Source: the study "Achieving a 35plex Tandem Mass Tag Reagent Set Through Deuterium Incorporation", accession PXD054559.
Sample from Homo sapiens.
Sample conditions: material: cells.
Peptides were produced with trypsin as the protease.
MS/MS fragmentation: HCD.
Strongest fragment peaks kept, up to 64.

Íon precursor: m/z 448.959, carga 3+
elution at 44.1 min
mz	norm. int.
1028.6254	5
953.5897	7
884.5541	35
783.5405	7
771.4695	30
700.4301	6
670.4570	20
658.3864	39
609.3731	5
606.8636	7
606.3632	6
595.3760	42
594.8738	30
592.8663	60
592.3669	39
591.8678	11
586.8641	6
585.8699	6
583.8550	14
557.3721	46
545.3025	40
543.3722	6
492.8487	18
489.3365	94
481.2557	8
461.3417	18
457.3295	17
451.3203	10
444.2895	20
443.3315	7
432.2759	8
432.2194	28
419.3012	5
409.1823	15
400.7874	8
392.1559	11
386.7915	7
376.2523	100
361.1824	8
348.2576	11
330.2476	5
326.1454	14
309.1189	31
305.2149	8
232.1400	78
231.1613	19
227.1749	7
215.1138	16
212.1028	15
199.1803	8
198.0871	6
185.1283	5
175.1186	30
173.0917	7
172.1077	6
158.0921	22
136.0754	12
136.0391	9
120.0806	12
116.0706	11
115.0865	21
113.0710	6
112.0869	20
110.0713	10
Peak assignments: 175.1186 = y1; 232.1400 = y2; 361.1824 = y3; 432.2194 = y4; 545.3025 = y5; 658.3864 = y6; 771.4695 = y7; 884.5541 = y8; 231.1613 = b1++; 400.7874 = b4++; 457.3295 = b5++; 492.8487 = b6++; 557.3721 = b7++; 158.0921 = y1-NH3; 215.1138 = y2-NH3; 670.4570 = b3-NH3; 783.5405 = b4-NH3; 112.0869 = Imm-R-NH3; 305.2149 = cleaved tag
Sequence: [TMTpro]-RIILLAEGR (secure, 99%)
Chemical formula: C54[13C]7H110N16[15N]2O15; Theoretical neutral mass: 1343.8574 Da; Bond coverage: 8 of 8; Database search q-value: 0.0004; Measured neutral mass: 1343.855 Da; Order taken from the database: none